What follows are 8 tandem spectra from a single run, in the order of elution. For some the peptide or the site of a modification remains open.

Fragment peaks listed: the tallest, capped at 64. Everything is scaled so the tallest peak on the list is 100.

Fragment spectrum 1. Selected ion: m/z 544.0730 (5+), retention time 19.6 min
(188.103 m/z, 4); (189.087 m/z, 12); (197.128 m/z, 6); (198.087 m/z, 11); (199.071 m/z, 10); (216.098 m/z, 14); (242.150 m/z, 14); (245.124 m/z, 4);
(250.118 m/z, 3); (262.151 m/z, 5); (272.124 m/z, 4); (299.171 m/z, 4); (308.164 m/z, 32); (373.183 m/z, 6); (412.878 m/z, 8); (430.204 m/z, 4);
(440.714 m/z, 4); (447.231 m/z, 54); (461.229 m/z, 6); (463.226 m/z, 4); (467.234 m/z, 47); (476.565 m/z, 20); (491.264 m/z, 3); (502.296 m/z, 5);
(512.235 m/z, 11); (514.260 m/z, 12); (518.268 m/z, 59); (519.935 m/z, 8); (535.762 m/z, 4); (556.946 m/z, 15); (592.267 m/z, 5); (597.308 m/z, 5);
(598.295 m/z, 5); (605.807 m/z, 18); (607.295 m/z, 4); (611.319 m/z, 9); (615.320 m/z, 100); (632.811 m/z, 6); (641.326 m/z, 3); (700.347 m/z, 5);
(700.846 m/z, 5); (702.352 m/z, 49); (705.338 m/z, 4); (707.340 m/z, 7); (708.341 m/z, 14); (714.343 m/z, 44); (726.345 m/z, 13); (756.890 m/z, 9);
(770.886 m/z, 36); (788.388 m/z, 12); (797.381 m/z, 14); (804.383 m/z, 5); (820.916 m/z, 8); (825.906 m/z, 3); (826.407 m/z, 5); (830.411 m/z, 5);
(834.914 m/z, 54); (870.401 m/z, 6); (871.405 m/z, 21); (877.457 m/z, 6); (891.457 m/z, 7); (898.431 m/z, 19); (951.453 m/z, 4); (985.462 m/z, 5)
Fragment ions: no ion series assigned
Call: not identified

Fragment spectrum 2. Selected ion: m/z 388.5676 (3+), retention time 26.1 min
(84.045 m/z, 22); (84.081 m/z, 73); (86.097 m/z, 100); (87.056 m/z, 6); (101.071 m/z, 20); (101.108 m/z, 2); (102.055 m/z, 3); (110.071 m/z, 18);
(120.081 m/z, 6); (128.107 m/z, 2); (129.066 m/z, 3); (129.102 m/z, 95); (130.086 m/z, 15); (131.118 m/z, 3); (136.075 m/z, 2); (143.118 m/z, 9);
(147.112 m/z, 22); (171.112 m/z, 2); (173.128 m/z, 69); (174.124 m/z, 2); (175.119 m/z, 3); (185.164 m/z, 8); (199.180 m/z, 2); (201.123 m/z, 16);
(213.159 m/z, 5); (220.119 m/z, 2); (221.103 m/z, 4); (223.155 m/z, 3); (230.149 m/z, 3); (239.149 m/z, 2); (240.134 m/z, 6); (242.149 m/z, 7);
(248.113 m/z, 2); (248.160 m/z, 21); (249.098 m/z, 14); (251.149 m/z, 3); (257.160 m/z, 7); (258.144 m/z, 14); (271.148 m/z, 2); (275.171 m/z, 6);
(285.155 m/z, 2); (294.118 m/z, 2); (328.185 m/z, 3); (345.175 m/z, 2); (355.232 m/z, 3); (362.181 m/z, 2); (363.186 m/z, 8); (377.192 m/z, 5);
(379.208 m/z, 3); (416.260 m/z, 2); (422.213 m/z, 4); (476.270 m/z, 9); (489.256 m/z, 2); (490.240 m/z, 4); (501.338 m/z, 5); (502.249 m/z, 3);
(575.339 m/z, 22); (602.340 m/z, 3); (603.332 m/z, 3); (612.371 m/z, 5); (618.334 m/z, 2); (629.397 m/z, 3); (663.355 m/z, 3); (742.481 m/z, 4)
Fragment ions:
  147.112 y1 +K
  275.171 y2 +Q
  501.338 y4 +LL
  629.397 y5 +Q
  742.481 y6 +I
  285.155 b2 +(cam)-VQ
  422.213 b3 +H
  663.355 b5 +IQ
  130.086 y1-NH3
  258.144 y2-NH3
  612.371 y5-NH3
  129.102 a1
  257.160 a2
  223.155 internal HI-CO
  242.149 internal IQ
  251.149 internal HI
  355.232 internal IQL
  379.208 internal QHI
  84.045 immonium Q-NH3
  84.081 immonium K-NH3
  86.097 immonium L/I
  101.071 immonium Q
  101.108 immonium K
  110.071 immonium H
Call: (cam)-VQHIQLLQK
Certainty: 0.70
Could also be: none

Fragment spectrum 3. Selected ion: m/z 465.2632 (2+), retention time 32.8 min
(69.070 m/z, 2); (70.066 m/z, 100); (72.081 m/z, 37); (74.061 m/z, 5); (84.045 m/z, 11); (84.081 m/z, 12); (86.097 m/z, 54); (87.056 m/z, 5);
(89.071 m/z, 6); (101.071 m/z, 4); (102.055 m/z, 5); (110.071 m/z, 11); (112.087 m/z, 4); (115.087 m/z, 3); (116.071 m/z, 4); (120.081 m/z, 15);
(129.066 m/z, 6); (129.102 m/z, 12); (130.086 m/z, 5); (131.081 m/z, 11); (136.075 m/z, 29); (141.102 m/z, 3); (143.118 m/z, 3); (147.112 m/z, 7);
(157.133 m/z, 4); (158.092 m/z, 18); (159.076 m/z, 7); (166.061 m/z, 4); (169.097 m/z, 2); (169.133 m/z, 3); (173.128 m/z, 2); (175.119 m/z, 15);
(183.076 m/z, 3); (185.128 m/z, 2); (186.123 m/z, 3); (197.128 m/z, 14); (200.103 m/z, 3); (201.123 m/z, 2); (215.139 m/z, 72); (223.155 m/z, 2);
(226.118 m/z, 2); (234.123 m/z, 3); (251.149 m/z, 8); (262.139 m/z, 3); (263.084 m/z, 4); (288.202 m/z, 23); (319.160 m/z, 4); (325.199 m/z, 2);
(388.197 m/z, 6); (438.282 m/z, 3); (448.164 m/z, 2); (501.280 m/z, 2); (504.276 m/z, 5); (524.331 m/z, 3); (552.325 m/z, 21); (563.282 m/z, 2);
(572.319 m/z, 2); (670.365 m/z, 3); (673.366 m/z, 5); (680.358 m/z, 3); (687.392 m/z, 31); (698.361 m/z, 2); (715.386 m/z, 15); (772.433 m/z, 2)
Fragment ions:
  215.139 y2 +PV
  325.199 b3 +RPA
  438.282 b4 +L
  552.325 b5 +N
  715.386 b6 +Y
  197.128 y2-H2O
  698.361 b6-NH3
  524.331 a5
  687.392 a6
  141.102 internal PA-CO
  157.133 internal AL-CO
  169.097 internal PA
  185.128 internal AL
  70.066 immonium P
  72.081 immonium V
  86.097 immonium L/I
  87.056 immonium N
  112.087 immonium R-NH3
  136.075 immonium Y
Call: RPALNYPV
Certainty: 0.90
Could also be: none
Formula: C43H68N12O11 | Source protein: Proteoglycan 4 (PRG4, Q92954)

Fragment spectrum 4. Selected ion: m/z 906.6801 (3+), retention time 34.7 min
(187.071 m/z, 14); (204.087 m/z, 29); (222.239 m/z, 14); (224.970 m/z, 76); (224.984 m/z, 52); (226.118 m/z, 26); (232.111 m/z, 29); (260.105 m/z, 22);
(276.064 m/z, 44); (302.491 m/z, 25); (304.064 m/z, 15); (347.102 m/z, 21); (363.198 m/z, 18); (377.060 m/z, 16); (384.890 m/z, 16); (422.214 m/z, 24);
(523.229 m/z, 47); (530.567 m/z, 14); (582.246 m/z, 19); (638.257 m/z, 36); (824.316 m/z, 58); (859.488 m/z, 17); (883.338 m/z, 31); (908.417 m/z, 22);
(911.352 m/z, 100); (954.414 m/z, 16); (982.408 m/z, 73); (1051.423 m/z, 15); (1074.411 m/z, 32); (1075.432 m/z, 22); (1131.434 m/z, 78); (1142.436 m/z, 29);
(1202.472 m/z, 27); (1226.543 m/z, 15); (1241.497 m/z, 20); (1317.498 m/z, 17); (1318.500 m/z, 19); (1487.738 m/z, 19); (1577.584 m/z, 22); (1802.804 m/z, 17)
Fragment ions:
  363.198 y3 +STR
  523.229 y4 +C(cam)
  638.257 y5 +D
  824.316 y7 +GE
  911.352 y8 +S
  1074.411 y9 +Y
  1131.434 y10 +G
  1202.472 y11 +A
  1317.498 y12 +D
  422.214 b4
  582.246 b5 +C(cam)
  883.338 b8 +EDG
  982.408 b9 +V
  1142.436 b10 +C(cam)
  1241.497 b11 +V
  954.414 a9
  187.071 internal DA
  232.111 internal VC(cam)-CO
  260.105 internal VC(cam)
  276.064 internal C(cam)D
  347.102 internal C(cam)DA
  1318.500 y12 isotope
Call: (cam)-GHGLC(cam)EDGVC(cam)VC(cam)DAGYSGEDC(cam)STR
Certainty: 0.55
Could also be: GH(cam)GLC(cam)EDGVC(cam)VC(cam)DAGYSGEDC(cam)STR (confidence 0.15)
The fragments leave the site open.

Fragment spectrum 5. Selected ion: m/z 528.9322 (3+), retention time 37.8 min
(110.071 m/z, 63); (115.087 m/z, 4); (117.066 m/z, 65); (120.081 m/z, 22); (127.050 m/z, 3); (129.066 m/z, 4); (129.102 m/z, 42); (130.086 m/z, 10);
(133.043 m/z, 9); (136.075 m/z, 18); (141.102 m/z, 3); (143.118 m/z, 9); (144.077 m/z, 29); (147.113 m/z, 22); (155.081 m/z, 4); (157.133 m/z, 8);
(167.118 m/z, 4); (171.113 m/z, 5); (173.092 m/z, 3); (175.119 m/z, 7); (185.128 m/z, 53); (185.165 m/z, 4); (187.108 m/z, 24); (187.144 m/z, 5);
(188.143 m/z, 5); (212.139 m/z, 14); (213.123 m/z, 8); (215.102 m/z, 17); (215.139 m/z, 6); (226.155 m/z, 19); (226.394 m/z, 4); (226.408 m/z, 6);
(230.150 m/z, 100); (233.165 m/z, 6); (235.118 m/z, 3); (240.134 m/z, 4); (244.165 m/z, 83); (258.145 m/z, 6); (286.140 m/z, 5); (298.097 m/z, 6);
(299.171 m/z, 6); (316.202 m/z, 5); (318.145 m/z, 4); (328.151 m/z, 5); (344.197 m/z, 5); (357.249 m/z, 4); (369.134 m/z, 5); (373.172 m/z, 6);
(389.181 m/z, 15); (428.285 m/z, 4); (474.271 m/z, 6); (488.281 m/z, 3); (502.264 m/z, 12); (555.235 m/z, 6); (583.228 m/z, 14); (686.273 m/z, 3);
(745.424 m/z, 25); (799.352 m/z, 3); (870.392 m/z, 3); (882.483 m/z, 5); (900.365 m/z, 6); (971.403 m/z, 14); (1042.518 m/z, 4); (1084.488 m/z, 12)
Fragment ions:
  147.113 y1 +K
  244.165 y2 +P
  357.249 y3 +L
  428.285 y4 +A
  745.424 y7 +PGY
  882.483 y8 +H
  1042.518 y9 +C(cam)
  258.145 b2 +(cam)-SI
  373.172 b3 +D
  129.102 y1-H2O
  130.086 y1-NH3
  226.155 y2-H2O
  240.134 b2-H2O
  117.066 a1
  230.150 a2
  143.118 internal VA-CO
  155.081 internal PG
  157.133 internal AL-CO
  171.113 internal VA
  185.128 internal AL
  187.108 internal DV-CO
  215.102 internal DV
  235.118 internal HP
  286.140 internal DVA
  298.097 internal C(cam)H
  318.145 internal PGY
  369.134 internal AC(cam)H
  389.181 internal PGYA
  502.264 internal PGYAL
  110.071 immonium H
  133.043 immonium C(cam)
  136.075 immonium Y
Call: (cam)-SIDVAC(cam)HPGYALPK
Certainty: 0.70
Could also be: none

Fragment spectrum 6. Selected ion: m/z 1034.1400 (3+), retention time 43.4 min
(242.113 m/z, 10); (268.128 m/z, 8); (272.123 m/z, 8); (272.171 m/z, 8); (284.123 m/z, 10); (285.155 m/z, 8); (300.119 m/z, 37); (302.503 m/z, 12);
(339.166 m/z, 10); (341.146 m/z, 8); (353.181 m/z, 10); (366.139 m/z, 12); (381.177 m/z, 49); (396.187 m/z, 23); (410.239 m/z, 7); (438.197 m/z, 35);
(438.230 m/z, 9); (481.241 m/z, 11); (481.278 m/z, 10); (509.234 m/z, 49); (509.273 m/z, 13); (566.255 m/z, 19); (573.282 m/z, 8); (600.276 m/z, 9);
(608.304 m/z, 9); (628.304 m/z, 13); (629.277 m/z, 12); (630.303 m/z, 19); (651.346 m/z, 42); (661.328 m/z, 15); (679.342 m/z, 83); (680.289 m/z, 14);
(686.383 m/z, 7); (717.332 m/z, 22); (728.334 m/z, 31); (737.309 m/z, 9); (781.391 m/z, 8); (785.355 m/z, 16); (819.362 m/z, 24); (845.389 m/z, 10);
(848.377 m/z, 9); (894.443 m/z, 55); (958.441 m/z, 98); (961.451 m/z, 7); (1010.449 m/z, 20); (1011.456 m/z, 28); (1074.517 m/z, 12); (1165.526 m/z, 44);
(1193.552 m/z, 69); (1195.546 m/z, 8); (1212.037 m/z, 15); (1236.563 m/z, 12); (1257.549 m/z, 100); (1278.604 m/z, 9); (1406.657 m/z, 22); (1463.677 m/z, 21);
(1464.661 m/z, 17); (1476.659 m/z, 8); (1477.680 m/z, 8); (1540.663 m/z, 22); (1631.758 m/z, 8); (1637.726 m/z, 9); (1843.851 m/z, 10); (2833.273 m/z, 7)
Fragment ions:
  272.171 y2 +PR
  573.282 y5 +P(ox)MG
  630.303 y6 +G
  717.332 y7 +S
  845.389 y9 +GA
  958.441 y10 +P(ox)
  1257.549 y13 +P(ox)GE
  629.277 y13++
  1540.663 y16 +PGE
  1637.726 y17 +P
  819.362 y17++
  438.230 b5
  608.304 b7 +P(ox)G
  679.342 b8 +A
  1074.517 b12
  1278.604 b14 +GF
  1406.657 b15 +Q
  1463.677 b16 +G
  1843.851 b20
  661.328 b8-H2O
  410.239 a5
  651.346 a8
  242.113 internal P(ox)GA
  268.128 internal P(ox)GP
  284.123 internal PGE
  300.119 internal GEP(ox)
  339.166 internal PP(ox)GA
  381.177 internal P(ox)GPP(ox)
  396.187 internal P(ox)GPQ
  438.197 internal P(ox)GPP(ox)G
  509.234 internal P(ox)GPP(ox)GA
  600.276 internal P(ox)GPQGF
Call: GLP(ox)GPP(ox)GAP(ox)GPQGFQGPPGEP(ox)GEP(ox)GASGP(ox)MGPR
Certainty: 0.60
Could also be: GLPGP(ox)P(ox)GAP(ox)GPQGFQGPPGEP(ox)GEP(ox)GASGPM(ox)GPR (confidence 0.10)
The fragments leave the site open.

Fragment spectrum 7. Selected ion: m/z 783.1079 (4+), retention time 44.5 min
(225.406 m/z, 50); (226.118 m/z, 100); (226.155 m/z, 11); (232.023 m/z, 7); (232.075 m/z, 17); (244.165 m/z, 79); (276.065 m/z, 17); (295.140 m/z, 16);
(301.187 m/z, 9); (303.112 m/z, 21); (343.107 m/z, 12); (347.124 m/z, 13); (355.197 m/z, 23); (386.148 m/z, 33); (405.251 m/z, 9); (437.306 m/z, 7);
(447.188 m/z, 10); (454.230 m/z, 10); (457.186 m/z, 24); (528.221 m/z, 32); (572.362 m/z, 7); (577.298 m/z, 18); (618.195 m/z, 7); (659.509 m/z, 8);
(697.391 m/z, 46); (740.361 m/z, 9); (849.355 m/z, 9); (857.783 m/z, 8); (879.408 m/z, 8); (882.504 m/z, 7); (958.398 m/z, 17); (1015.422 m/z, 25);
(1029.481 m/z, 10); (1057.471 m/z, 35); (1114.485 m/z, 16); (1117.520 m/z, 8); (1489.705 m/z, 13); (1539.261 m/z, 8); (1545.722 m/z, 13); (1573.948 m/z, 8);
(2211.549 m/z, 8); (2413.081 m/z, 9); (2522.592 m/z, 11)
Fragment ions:
  244.165 y2 +PK
  697.391 y6
  882.504 y8 +GK
  577.298 b4
  740.361 b5 +Y
  1015.422 b7 +C(cam)D
  1114.485 b8 +V
  226.155 y2-H2O
  355.197 y3-H2O
  303.112 internal C(cam)AA
  386.148 internal PQC(cam)
  447.188 internal PSFD
  454.230 internal PQVE
  457.186 internal PQC(cam)A
  528.221 internal PQC(cam)AA
Call: (cam)-KLYDYC(cam)DVPQC(cam)AAPSFDC(cam)GKPQVEPK
Certainty: 0.20
Could also be: KLYD(cam)YC(cam)DVPQC(cam)AAPSFDC(cam)GKPQVEPK (confidence 0.15)
The fragments leave the site open.

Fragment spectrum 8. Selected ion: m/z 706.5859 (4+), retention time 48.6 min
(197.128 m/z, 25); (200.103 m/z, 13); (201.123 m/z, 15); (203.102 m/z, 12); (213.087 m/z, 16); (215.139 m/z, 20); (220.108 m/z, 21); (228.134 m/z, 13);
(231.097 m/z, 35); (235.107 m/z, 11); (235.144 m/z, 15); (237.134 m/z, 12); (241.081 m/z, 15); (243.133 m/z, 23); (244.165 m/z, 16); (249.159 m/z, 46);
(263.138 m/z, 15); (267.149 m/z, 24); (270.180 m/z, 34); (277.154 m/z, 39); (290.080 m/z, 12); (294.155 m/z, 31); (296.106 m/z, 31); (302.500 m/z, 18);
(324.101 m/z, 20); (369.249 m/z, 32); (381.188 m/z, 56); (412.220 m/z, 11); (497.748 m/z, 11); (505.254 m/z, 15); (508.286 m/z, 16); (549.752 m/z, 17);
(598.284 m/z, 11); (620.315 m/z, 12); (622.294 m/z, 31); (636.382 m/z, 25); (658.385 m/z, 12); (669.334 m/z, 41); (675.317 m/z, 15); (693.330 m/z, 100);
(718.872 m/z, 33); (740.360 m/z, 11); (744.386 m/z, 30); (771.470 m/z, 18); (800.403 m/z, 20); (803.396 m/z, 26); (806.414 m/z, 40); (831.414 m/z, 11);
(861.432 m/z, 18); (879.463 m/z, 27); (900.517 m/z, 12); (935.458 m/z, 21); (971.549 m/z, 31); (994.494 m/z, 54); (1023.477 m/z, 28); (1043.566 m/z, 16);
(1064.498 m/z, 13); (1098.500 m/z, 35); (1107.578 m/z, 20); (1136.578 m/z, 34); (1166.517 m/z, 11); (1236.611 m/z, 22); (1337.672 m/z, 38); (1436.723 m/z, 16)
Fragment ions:
  508.286 y4
  636.382 y5 +K
  879.463 y7 +QD
  994.494 y8 +D
  497.748 y8++
  1107.578 y9 +I
  1236.611 y10 +E
  1337.672 y11 +T
  669.334 y11++
  1436.723 y12 +V
  718.872 y12++
  800.403 y13++ +Y
  294.155 b2 +(cam)-VH
  381.188 b3 +S
  622.294 b6 +PSG
  693.330 b7 +A
  806.414 b8 +L
  935.458 b9 +E
  1064.498 b10 +E
  675.317 b7-H2O
  201.123 internal VT
  203.102 internal TE-CO
  213.087 internal TE-H2O
  215.139 internal LE-CO
  231.097 internal TE
  235.107 internal YA
  235.144 internal YV-CO
  243.133 internal LE
  263.138 internal YV
  290.080 internal EC(cam)
  296.106 internal C(cam)Y-CO
  324.101 internal C(cam)Y
Call: (cam)-VHSPSGALEEC(cam)YVTEIDQDKYAVR
Certainty: 0.45
Could also be: VH(cam)SPSGALEEC(cam)YVTEIDQDKYAVR (confidence 0.20)
The fragments leave the site open.

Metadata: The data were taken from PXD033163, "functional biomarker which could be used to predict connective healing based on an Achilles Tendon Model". The sample derives from Homo sapiens. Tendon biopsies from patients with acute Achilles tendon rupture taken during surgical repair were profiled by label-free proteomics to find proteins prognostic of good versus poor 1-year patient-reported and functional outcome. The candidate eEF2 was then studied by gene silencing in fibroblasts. The sample: material: Achilles tendon biopsy; clinical group: acute Achilles tendon rupture; method: C18 nanoLC, Q Exactive HF, data-dependent HCD. Digested with trypsin. The fragmentation method was HCD.